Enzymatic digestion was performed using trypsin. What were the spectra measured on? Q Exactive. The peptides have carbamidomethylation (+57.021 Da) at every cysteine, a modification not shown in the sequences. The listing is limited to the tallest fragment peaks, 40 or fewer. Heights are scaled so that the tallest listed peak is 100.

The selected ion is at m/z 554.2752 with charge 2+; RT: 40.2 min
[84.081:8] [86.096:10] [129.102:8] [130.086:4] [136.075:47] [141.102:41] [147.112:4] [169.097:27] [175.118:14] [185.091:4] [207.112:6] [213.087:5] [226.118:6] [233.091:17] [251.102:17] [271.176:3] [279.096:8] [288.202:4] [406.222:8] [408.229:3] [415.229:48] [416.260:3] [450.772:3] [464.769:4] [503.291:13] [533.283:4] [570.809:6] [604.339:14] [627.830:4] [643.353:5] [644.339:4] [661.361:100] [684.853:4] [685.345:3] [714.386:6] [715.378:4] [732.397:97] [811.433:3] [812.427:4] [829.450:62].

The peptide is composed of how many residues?
It contains 10 residues.

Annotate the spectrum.
imm L/I at 86.096, imm Y at 136.075, internal PA-CO at 141.102, internal PA at 169.097, y1+ at 175.118, internal DP-CO at 185.091, internal DP at 213.087, internal PAG at 226.118, a2+ at 251.102, y2-NH3+ at 271.176, b2+ at 279.096, y2+ at 288.202, y8-H2O++ at 406.222, y8++ at 415.229, y3+ at 416.260, y4+ at 503.291, y5+ at 604.339, y6-H2O+ at 643.353, y6-NH3+ at 644.339, y6+ at 661.361, y7-H2O+ at 714.386, y7+ at 732.397, y8-H2O+ at 811.433, y8-NH3+ at 812.427, y8+ at 829.450

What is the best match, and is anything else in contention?
1. YDPAGTSQIR | 99%

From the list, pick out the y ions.
y1, y2, y3, y4, y5, y6, y7 and y8.

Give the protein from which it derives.
GPR158/179 extracellular domain-containing protein (MEDL_55765, A0A8S3UBG0), residues 663 to 672.